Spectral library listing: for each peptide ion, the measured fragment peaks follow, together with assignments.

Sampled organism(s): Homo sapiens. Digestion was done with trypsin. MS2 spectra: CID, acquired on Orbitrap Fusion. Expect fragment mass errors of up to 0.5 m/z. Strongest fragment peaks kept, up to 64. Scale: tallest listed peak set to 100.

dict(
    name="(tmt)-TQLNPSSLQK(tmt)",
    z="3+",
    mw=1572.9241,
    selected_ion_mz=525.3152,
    data=[(504.3, 100, "y2"), (513.5, 97), (376.2, 46, "y1"), (686.3, 37, "b4"), (461.5, 28), (510.4, 25), (470.4, 25, "b7-H2O(2+)"), (516.4, 23), (444.9, 22, "y6(2+)"), (436.0, 18, "b6(2+) or y6-H2O(2+)"), (493.6, 18), (519.2, 17), (507.2, 14), (490.3, 12), (617.5, 9, "y3"), (600.0, 9, "b9(2+)"), (704.5, 9, "y4"), (939.2, 9), (489.1, 8), (687.6, 8), (515.0, 8), (427.1, 8), (392.2, 7, "b5(2+)"), (508.1, 7), (500.7, 7), (485.0, 7), (343.8, 7), (497.4, 6), (377.2, 6, "y1 M+1"), (421.9, 6), (509.0, 6), (870.4, 6, "b6"), (652.3, 6), (309.3, 6), (625.2, 5), (459.4, 5, "b2"), (417.3, 5), (498.4, 5), (579.1, 5), (479.0, 5), (499.4, 4), (536.4, 4), (495.0, 4), (518.0, 4), (512.2, 4), (535.6, 4), (456.6, 4), (957.3, 4), (940.3, 4), (236.2, 4), (708.9, 4), (252.8, 4), (476.2, 4), (572.3, 4, "b3"), (352.9, 4), (658.2, 4), (486.3, 4, "y2-H2O"), (243.9, 3), (569.4, 3), (452.1, 3), (475.0, 3), (765.5, 3), (394.3, 3), (501.7, 3)]
)
Reliability: 99%

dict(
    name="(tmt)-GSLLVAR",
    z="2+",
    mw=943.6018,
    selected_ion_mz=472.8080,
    data=[(699.4, 100, "b5"), (600.4, 86, "b4"), (770.6, 80, "b6"), (787.5, 54), (464.0, 39, "precursor-H2O(2+)"), (175.2, 38, "y1"), (790.6, 37), (786.4, 35), (788.4, 32), (789.3, 28), (230.2, 27), (487.4, 26, "b3"), (458.0, 22), (376.4, 22), (715.4, 19), (229.1, 18, "y2-NH3"), (700.5, 13, "b5 M+1"), (158.1, 13, "y1-NH3"), (601.6, 12, "b4 M+1"), (451.7, 12), (455.3, 10), (328.3, 9, "y3-NH3"), (374.2, 8, "b2"), (466.8, 8), (658.4, 8, "y6"), (572.4, 8), (460.2, 7), (571.4, 7, "y5"), (671.4, 7), (459.3, 7, "a3"), (345.2, 7, "y3"), (416.3, 6), (539.9, 5), (456.5, 5), (461.9, 5), (350.3, 5), (445.3, 5), (437.4, 4), (488.3, 4, "b3 M+1"), (742.5, 4), (599.6, 4), (630.3, 4), (287.3, 4, "b1"), (450.7, 4), (246.3, 4, "y2"), (508.8, 4), (449.9, 4), (316.4, 3), (716.5, 3), (395.4, 3), (392.8, 3), (176.1, 3), (559.9, 3), (348.3, 3), (465.4, 3), (346.3, 3), (443.2, 3), (621.8, 3), (772.6, 3), (186.2, 3), (386.2, 3), (441.1, 3), (769.3, 3), (504.4, 3)]
)
Reliability: 99%